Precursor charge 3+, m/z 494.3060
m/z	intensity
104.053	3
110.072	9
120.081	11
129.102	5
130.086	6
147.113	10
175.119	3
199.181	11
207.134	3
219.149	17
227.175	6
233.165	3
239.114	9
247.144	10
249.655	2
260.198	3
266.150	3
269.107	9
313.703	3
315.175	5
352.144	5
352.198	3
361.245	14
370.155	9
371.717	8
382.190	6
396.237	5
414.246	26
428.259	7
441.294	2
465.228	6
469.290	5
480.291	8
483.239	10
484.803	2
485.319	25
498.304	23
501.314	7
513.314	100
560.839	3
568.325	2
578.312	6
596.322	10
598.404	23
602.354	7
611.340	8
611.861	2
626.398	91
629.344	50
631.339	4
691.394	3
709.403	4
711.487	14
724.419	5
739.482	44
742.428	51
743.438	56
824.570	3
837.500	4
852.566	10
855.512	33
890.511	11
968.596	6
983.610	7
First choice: RVGTVLLIMHTLK (0.99)
Modified residues: none; Mass error: +0.2 ppm; Intensity explained: 81%; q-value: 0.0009; From protein: Lipopolysaccharide-responsive and beige-like anchor protein (Lrba, Q9ESE1); Residues: 610-622; Taxon: Mus musculus; Order not fixed by the main ion series: R1-T4
Explained peaks:
104.053	3	Imm-M
110.072	9	Imm-H
120.081	11	b2-NH3++
129.102	5	y1-H2O+
130.086	6	y1-NH3+
147.113	10	y1+
175.119	3	unknown
199.181	11	internal LL-CO
207.134	3	unknown
219.149	17	unknown
227.175	6	internal LL
233.165	3	unknown
239.114	9	internal HT
247.144	10	unknown
249.655	2	y4++
260.198	3	y2+
266.150	3	unknown
269.107	9	internal MH
313.703	3	b6++
315.175	5	y5++
352.144	5	internal MHT-H2O
352.198	3	internal HTL
361.245	14	y3+
370.155	9	internal MHT
371.717	8	y6++
382.190	6	internal IMH
396.237	5	b4-H2O+
414.246	26	b4+
428.259	7	y7++
441.294	2	unknown
465.228	6	unknown
469.290	5	unknown
480.291	8	y4-H2O+
483.239	10	internal IMHT
484.803	2	y8++
485.319	25	a5+
498.304	23	y4+
501.314	7	unknown
513.314	100	b5+
560.839	3	b10++
568.325	2	unknown
578.312	6	unknown
596.322	10	unknown
598.404	23	a6+
602.354	7	b11-H2O++
611.340	8	unknown
611.861	2	unknown
626.398	91	b6+
629.344	50	y5+
631.339	4	unknown
691.394	3	unknown
709.403	4	unknown
711.487	14	a7+
724.419	5	y6-H2O+
739.482	44	b7+
742.428	51	y6+
743.438	56	unknown
824.570	3	a8+
837.500	4	y7-H2O+
852.566	10	b8+
855.512	33	y7+
890.511	11	unknown
968.596	6	y8+
983.610	7	b9+

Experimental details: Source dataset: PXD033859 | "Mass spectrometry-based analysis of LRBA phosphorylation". Material from Mus musculus was analysed. Anti-Myc bead pull-down, SDS-PAGE gel band excision, reduction/alkylation, digestion with trypsin, chymotrypsin or elastase, C18 nanoLC, Orbitrap Fusion Lumos data-dependent MS/MS. Conditions of this sample: strain: HEK293T; extract: trypsin digest. Protease for the digest: trypsin. Instrument for these spectra: Orbitrap Fusion Lumos.